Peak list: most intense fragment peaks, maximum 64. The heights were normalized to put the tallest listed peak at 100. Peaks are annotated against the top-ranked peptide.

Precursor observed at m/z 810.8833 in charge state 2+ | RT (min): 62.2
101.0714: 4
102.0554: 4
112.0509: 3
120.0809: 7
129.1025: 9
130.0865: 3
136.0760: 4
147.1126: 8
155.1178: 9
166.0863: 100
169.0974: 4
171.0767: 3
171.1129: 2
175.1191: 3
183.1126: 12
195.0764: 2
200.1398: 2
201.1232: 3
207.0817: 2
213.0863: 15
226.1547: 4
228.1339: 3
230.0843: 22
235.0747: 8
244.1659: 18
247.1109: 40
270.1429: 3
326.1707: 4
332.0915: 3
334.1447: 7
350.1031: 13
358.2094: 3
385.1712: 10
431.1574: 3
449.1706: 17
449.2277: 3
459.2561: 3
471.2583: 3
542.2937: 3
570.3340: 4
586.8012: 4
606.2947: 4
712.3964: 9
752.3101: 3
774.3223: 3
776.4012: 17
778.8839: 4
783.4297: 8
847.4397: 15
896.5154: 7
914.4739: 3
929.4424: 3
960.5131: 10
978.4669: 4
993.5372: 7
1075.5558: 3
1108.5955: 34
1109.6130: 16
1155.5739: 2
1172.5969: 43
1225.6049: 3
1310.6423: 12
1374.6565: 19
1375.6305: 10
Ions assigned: 129.1025 y1-H2O, 130.0865 y1-NH3, 147.1126 y1, 183.1126 b2-CH4SO, 226.1547 y2-H2O, 244.1659 y2, 247.1109 b2, 270.1429 b3-CH4SO, 326.1707 PDL internal, 332.0915 M[Oxidation]SD-H2O internal, 334.1447 b3, 350.1031 M[Oxidation]SD internal, 358.2094 y3, 385.1712 b4-CH4SO, 431.1574 b4-H2O, 449.1706 b4, 459.2561 y4, 542.2937 y5-CH4SO, 586.8012 y11 2+, 606.2947 y5, 712.3964 y7-CH4SO, 774.3223 b7, 776.4012 y7, 778.8839 p-CH4SO 2+, 847.4397 y8, 896.5154 y9-CH4SO, 960.5131 y9, 1075.5558 y10, 1108.5955 y11-CH4SO, 1155.5739 y11-NH3, 1172.5969 y11, 1374.6565 y13
ID: VM[Oxidation]SDPDLAGLM[Oxidation]TNPK
Confidence in the match: 99%
Chemical formula: C67H113N17O25S2; Bonds covered: 12 of 14; Source protein: STI1 domain-containing protein (D9Q98_009897, A0A9D4YSQ9); Protein positions: 421-435; Protein's organism: Chlorella vulgaris

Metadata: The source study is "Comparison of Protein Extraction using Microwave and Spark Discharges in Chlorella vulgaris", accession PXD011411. This one is from Chlorella vulgaris. Pellets bead-homogenised in TRIS/NaCl/TCEP buffer with CHAPS rinse; acetone precipitation, TCEP reduction, iodoacetamide alkylation, trypsin digestion, C18 stage-tip desalting; nano-LC reversed-phase C18 245 min gradient on Q Exactive, DDA Top10 HCD, label-free. Sample details: material: whole cells; treatment: spark discharge; extract: pellet; time: directly processed. Protease: trypsin. Setup: Q Exactive, HCD.